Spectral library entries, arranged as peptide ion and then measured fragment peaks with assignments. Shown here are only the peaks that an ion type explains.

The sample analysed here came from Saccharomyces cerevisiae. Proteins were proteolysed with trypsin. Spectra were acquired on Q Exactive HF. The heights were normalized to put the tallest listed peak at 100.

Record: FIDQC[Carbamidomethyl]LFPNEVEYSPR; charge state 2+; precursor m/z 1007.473
175.119 7 y1
212.103 3 PN internal
233.165 26 a2
244.093 19 DQ internal
255.145 8 y2-NH3
261.160 14 b2
272.171 9 y2
289.097 4 QC[Carbamidomethyl] internal
341.145 10 PNE internal
357.178 3 IDQ internal
359.203 8 y3
376.187 8 b3
404.124 14 DQC[Carbamidomethyl] internal
421.190 9 C[Carbamidomethyl]LF internal
440.215 3 PNEV internal
522.266 19 y4
569.256 7 PNEVE internal
651.307 9 y5
664.275 3 b5
750.377 11 y6
879.415 3 y7
976.433 3 y8-NH3
993.459 4 y8
1073.491 3 y9-NH3
1090.516 100 y9
1237.586 36 y10
1350.668 20 y11
1510.698 9 y12
1511.701 10 y12 isotope
Conf.: 0.99

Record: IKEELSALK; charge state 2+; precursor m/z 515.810
84.081 48 Imm-K-NH3
86.097 71 Imm-L/I
129.102 100 y1-H2O
147.113 19 y1
242.186 5 b2
260.196 10 y2
272.161 3 LSA internal
418.265 6 y4
531.351 4 y5
660.393 6 y6
789.435 8 y7
Conf.: 0.99

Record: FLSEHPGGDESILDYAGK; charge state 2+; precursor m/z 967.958
136.076 100 Imm-Y
147.113 31 y1
186.124 33 y2-H2O
201.123 15 LS internal
204.134 98 y2
217.082 24 SE internal
233.165 55 a2
261.160 33 b2
267.108 29 EH internal
275.171 61 y3
327.130 53 PGGD internal
354.140 38 SEH internal
438.234 70 y4
456.173 52 PGGDE internal
543.206 33 PGGDES internal
553.261 43 y5
586.297 71 a5
614.293 60 b5
666.346 38 y6
940.415 14 b9
1138.479 29 b11-H2O
1156.490 35 b11
1241.580 19 a12
1269.576 28 b12
1321.622 49 y13
1497.685 38 b14
Conf.: 0.99